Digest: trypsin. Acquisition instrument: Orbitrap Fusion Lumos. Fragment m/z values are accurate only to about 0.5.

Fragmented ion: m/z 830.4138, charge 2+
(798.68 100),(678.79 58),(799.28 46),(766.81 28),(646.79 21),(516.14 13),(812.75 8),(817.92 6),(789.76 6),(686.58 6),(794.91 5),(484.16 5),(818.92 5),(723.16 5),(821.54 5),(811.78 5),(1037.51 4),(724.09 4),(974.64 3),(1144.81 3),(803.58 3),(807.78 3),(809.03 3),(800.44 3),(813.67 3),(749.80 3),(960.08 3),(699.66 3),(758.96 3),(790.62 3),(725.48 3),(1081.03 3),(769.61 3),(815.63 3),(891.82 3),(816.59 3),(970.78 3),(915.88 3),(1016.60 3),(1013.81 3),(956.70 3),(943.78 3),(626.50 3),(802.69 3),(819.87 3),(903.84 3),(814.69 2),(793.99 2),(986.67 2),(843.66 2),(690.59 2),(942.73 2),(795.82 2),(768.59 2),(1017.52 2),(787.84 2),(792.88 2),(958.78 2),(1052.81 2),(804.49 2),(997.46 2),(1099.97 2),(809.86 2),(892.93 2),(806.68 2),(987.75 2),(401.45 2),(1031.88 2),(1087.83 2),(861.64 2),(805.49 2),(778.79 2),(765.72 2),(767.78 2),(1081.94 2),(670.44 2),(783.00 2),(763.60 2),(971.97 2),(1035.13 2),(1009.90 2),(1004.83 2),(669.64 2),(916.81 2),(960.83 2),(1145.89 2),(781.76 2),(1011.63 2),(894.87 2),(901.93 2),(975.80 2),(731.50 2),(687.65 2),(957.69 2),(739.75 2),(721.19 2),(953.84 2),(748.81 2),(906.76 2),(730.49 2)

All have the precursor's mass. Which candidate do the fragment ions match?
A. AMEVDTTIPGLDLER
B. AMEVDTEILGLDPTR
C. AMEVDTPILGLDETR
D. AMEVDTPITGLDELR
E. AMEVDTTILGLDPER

E. Ion types: b and y; matched: 7 for A, 3 for B, 7 for C, 6 for D and 12 for E.

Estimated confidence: fairly confident
Peak identities:
mz,ion
799.28,y7+
516.14,y4+
974.64,b9+
800.44,y7+ M+1
975.80,b9+ M+1